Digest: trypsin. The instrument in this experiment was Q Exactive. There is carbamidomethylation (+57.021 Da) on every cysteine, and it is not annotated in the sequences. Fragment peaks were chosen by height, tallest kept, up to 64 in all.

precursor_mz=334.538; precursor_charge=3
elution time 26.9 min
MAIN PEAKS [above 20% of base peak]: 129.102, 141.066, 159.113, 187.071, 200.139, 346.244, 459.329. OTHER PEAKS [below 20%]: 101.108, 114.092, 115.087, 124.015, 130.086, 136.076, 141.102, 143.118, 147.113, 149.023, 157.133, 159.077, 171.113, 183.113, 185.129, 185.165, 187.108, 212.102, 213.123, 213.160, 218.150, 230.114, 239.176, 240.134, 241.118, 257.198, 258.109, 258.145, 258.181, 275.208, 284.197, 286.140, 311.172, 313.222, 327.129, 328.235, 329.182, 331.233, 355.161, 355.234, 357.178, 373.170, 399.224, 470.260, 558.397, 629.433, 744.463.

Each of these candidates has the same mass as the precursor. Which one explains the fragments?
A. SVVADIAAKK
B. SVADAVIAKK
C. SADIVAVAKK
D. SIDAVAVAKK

SVADAVIAKK (B). How many b and y ions match? 4 for A, 10 for B, 4 for C and 3 for D.

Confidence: 0.99
Ions assigned: imm K 101.108, y1-H2O 129.102, y1-NH3 130.086, int VA-CO 143.118, y1 147.113, int IA-CO 157.133, int AD-CO 159.077, a2 159.113, int VA 171.113, int IA 185.129, int VI-CO 185.165, int AD 187.071, b2 187.108, int AK 200.139, int VI 213.160, b3-H2O 240.134, y2-H2O 257.198, int ADA 258.109, b3 258.145, y2-NH3 258.181, y2 275.208, int AVI 284.197, int VAD 286.140, int IAK 313.222, y3-H2O 328.235, y3 346.244, b4-H2O 355.161, int AVIA 355.234, int VADA 357.178, b4 373.170, int DAVI 399.224, y4 459.329, y5 558.397, y6 629.433, y7 744.463